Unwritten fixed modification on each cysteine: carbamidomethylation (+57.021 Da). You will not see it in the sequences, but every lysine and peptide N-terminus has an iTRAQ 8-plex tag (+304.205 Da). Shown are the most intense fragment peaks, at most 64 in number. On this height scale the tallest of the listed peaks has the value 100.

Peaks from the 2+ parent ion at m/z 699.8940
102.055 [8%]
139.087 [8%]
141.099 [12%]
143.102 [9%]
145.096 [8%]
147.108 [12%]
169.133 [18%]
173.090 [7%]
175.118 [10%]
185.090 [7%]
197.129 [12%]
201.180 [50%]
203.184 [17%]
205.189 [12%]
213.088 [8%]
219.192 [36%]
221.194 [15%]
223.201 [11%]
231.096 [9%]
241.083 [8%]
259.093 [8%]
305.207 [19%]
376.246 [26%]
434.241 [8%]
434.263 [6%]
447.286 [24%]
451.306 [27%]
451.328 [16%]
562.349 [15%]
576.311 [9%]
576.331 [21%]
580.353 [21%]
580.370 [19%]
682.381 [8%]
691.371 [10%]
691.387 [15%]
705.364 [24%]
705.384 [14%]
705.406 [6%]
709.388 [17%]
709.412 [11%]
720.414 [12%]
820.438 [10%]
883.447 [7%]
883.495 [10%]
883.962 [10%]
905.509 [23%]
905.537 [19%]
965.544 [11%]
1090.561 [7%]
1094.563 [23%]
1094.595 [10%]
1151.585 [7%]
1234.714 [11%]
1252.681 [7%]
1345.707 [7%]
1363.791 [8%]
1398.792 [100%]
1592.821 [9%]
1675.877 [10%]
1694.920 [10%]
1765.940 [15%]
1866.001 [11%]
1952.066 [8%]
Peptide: ETVALSYGVR
Reliability: 90%
Could also be: none
Modifications: only the fixed ones
Formula: C55[13C]7H103N16[15N]O19
Calculated monoisotopic mass: 1397.7821 Da
Backbone bonds with an ion: 4 of 9
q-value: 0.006
Measured neutral mass: 1397.773 Da
Stretches of unproven order: T2-A4, L5-S6, Y7-V9
Fragment assignments: 102.06 [Imm-E], 175.12 [y(1)+], 434.26 [b(1)+], 691.39 [prec-NH3++], 705.41 [b(4)+], 905.54 [b(6)+], 965.54 [y(9)+], 1398.79 [prec+]

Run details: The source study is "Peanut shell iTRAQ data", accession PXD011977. The sample was obtained from Arachis hypogaea. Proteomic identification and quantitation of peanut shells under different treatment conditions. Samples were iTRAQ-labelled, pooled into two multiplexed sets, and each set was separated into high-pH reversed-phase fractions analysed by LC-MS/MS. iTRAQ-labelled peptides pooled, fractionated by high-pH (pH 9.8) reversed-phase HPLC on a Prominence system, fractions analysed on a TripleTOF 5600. Sample details: run type: fraction series; material: shell; extract: high-pH reversed-phase peptide fraction; itraq channels: mixed treatment conditions. Digest: trypsin. Acquired on TripleTOF 5600.